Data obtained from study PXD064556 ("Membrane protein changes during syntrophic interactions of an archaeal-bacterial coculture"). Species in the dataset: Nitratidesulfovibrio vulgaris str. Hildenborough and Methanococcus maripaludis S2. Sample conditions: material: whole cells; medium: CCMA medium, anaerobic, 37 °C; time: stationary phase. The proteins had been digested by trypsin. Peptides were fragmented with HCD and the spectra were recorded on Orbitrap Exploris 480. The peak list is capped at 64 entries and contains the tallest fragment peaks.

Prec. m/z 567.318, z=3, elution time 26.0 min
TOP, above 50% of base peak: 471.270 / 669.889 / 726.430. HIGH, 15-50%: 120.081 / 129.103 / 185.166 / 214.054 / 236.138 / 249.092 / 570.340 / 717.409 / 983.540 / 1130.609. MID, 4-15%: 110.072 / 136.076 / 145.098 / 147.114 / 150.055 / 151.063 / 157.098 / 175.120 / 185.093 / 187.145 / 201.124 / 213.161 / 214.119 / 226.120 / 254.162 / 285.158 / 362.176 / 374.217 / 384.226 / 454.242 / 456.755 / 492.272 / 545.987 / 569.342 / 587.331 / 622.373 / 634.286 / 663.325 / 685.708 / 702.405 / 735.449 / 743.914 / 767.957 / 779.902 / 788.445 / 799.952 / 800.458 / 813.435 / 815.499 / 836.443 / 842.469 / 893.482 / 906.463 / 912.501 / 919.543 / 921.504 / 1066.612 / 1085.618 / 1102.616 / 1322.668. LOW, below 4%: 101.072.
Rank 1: TM(ox)LPRPTVAFVPQAR [99%]
Elemental formula: C76H126N22O20S; Calculated mass: 1698.9239 Da; Matched intensity: 68%; Cleavages seen: 11 of 14; Species: Nitratidesulfovibrio vulgaris; Precursor neutral mass: 1698.932 Da
Fragment assignments:
  175.120 y1
  374.217 y3
  471.270 y4
  236.138 y4++
  570.340 y5
  717.409 y6
  788.445 y7
  1085.618 y10
  669.889 y12++
  726.430 y13++
  799.952 y14++
  249.092 b2
  362.176 b3
  813.435 b7
  912.501 b8
  456.755 b8++
  983.540 b9
  492.272 b9++
  1130.609 b10
  454.242 y4-NH3
  185.093 b2-CH4SO
  919.543 b9-CH4SO
  1066.612 b10-CH4SO
  1102.616 a10
  545.987 precursor-CH4SO+++
  201.124 int. TV
  226.120 int. PQ
  254.162 int. PR
  622.373 int. PRPTVA
  101.072 imm Q
  120.081 imm F
  800.458 y14++ isotope